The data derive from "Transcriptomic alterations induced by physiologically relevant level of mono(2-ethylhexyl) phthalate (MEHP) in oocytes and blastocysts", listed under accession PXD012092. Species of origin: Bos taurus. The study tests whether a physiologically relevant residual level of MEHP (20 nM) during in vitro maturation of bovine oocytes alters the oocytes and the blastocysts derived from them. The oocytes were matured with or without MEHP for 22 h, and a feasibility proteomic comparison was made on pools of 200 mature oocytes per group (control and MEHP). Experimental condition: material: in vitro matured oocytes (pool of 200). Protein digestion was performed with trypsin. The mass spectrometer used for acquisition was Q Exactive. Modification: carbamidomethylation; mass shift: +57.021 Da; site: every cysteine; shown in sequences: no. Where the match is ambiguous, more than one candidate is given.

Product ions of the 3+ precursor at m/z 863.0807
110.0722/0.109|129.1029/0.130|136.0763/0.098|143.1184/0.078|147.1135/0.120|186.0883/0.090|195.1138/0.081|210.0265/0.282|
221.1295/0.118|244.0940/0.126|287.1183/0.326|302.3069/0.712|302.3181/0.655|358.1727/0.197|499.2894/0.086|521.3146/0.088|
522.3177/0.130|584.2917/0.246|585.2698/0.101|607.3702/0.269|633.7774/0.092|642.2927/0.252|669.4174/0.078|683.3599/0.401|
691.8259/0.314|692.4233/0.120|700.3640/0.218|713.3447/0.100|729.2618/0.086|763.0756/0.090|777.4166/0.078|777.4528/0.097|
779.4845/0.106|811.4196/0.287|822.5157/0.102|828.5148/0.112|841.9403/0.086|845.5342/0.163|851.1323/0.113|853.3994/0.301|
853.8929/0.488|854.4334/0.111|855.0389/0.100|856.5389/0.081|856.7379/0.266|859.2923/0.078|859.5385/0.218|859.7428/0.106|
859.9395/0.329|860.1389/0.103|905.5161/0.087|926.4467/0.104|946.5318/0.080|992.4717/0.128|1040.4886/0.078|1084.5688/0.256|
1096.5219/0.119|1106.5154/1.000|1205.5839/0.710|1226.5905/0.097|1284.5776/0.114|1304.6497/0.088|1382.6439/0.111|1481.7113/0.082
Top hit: GRQNQVQDNENVVNEYSSHLEK
Est. probability: 99%
Elemental formula: C106H167N35O41; Theoretical neutral mass: 2586.2059 Da; Precursor error: +5.6 ppm; Intensity explained: 43%; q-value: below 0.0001; Protein: Fibrinogen beta chain (FGB, P02676); Position in protein: 134-155; Taxon: Bos taurus; Measured neutral mass: 2586.220 Da; Order not shown by the fragments: G1-Q5, E15-Y16, S17-E21
Matched peaks:
110.0722 H immonium
129.1029 y1-H2O
136.0763 Y immonium
147.1135 y1
244.0940 int QD
584.2917 b5
585.2698 b10^2
633.7774 b11-NH3^2
642.2927 b11^2
683.3599 b6
691.8259 b12^2
700.3640 y6
811.4196 b7
853.8929 b15-H2O^2
926.4467 b8
992.4717 y8
1040.4886 b9
1106.5154 y9
1205.5839 y10
1304.6497 y11
1382.6439 b12
1481.7113 b13